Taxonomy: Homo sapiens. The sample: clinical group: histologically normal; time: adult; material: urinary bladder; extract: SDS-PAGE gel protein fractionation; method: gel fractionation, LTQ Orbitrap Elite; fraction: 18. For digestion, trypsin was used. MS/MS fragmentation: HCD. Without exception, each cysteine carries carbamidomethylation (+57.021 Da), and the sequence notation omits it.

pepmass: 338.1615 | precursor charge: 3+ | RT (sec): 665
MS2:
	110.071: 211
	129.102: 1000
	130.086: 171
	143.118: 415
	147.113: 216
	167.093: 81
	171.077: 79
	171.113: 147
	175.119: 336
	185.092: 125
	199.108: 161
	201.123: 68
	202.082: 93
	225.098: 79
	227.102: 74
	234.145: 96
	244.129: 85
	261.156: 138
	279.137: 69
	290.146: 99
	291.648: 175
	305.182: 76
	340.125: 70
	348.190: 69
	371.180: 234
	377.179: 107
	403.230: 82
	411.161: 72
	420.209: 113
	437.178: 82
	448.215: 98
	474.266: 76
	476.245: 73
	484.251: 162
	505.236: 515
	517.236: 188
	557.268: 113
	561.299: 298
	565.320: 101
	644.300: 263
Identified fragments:
  147.11 y1
  234.15 y2
  305.18 y3
  420.21 y4
  557.27 y5
  279.14 y5 2+
  644.30 y6
  371.18 y7 2+
  129.10 y1-H2O
  130.09 y1-NH3
  244.13 a2
  340.13 int. SHD
  411.16 int. SHDA
  437.18 int. PSHD
  110.07 imm. H
Leading candidate: [+43.0058]-VEPSHDASK (0.99)
PTMs: carbamylation on the N-terminus
Chemical formula: C41H65N13O17
Calculated monoisotopic mass: 1011.4621 Da
Error: +0.5 ppm
Matched intensity: 43%
Backbone bonds with an ion: 7 of 8
Protein: Filamin-A (FLNA, P21333)
Taxon: Homo sapiens
Observed mass: 1011.463 Da
Order not fixed by the main ion series: V1-E2